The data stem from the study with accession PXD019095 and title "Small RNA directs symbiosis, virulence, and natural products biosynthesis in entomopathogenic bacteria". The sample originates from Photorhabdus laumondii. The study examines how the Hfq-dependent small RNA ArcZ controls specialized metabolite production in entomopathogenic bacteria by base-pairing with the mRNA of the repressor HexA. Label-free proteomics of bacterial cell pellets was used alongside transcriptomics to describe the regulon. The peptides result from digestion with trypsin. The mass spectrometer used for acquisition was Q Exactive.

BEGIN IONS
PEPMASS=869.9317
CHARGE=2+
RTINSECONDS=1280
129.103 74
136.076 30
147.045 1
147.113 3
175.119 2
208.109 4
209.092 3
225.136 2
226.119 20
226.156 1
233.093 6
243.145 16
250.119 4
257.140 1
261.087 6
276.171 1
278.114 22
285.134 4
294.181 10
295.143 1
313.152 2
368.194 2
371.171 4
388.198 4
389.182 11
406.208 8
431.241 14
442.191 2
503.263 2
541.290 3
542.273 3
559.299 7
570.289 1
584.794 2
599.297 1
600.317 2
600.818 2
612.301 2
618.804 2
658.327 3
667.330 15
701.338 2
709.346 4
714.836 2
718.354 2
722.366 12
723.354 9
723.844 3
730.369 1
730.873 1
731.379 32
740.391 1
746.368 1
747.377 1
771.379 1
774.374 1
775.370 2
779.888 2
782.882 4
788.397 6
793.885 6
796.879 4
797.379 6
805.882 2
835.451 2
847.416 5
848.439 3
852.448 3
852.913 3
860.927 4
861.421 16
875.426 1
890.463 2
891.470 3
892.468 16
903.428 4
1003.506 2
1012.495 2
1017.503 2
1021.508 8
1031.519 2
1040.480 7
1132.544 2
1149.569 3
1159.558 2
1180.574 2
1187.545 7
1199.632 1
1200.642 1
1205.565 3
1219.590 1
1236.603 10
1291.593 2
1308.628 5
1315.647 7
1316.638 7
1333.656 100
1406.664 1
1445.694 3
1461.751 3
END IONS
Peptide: YNKPSQEGLYQHFK, confident
Calculated mass: 1737.8475 Da
Mass error: +0.8 ppm
Matched intensity: 78%
Bonds covered: 13 of 13
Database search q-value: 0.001
Species: Photorhabdus laumondii
Measured neutral mass: 1737.849 Da
Cleavage: one end was not made by the enzyme
Residues the ladder does not order: none
Fragment annotation: {"147.11": "y1+", "294.18": "y2+", "431.24": "y3+", "559.30": "y4+", "722.37": "y5+", "835.45": "y6+", "892.47": "y7+", "1021.51": "y8+", "1149.57": "y9+", "1236.60": "y10+", "618.80": "y10++", "1333.66": "y11+", "667.33": "y11++", "1461.75": "y12+", "731.38": "y12++", "788.40": "y13++", "278.11": "b2+", "406.21": "b3+", "503.26": "b4+", "718.35": "b6+", "1017.50": "b9+", "1180.57": "b10+", "1308.63": "b11+", "1445.69": "b12+", "796.88": "b13++", "129.10": "y1-H2O+", "276.17": "y2-H2O+", "541.29": "y4-H2O+", "542.27": "y4-NH3+", "1003.51": "y8-H2O+", "1132.54": "y9-NH3+", "1315.65": "y11-H2O+", "1316.64": "y11-NH3+", "658.33": "y11-H2O++", "779.89": "y13-NH3++", "261.09": "b2-NH3+", "388.20": "b3-H2O+", "389.18": "b3-NH3+", "1291.59": "b11-NH3+", "714.84": "b12-NH3++", "250.12": "a2+", "860.93": "precursor-H2O++", "861.42": "precursor-NH3++", "226.16": "int KP", "243.15": "int NK", "257.14": "int HF-CO", "285.13": "int HF", "295.14": "int PSQ-H2O", "313.15": "int PSQ", "442.19": "int PSQE", "612.30": "int PSQEGL", "136.08": "immonium Y", "797.38": "b13++ M+1"}